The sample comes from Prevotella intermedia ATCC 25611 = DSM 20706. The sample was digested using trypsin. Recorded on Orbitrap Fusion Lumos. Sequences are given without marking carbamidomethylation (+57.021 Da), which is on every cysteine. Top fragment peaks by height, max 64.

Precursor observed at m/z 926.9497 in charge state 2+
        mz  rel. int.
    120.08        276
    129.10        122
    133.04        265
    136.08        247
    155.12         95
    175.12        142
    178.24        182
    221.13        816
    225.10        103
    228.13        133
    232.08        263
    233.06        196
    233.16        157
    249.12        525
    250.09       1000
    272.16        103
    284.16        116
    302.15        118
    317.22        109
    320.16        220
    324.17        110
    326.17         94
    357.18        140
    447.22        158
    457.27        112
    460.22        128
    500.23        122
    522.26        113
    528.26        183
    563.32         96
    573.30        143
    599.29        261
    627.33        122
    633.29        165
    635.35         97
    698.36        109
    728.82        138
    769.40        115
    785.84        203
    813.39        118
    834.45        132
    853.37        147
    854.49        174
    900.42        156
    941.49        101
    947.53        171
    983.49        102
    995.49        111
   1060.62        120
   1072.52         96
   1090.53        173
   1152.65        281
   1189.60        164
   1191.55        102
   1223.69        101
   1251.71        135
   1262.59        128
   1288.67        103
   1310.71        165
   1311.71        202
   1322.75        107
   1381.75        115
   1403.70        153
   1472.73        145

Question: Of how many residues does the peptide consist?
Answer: Residue count: 18.

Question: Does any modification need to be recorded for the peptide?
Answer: The answer is no.

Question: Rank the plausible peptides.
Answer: TFATGIAGFSHVVDSICA (99%)

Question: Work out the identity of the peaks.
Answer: 250.09 [y2]; 900.42 [y8]; 1191.55 [y11]; 1262.59 [y12]; 249.12 [b2]; 320.16 [b3]; 1090.53 [b11]; 1189.60 [b12]; 1288.67 [b13]; 1403.70 [b14]; 232.08 [y2-H2O]; 302.15 [b3-H2O]; 460.22 [b5-H2O]; 573.30 [b6-H2O]; 1072.52 [b11-H2O]; 1472.73 [b15-H2O]; 221.13 [a2]; 272.16 [TGI internal]; 324.17 [SHV internal]; 120.08 [imm(F)]; 133.04 [imm(C(cam))]

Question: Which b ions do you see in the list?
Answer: b2, b3, b11, b12, b13 and b14.

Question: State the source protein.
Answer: Formate acetyltransferase (pflB, A0A2G8I7X0), residues 513 to 530 (shared; other genes: 2).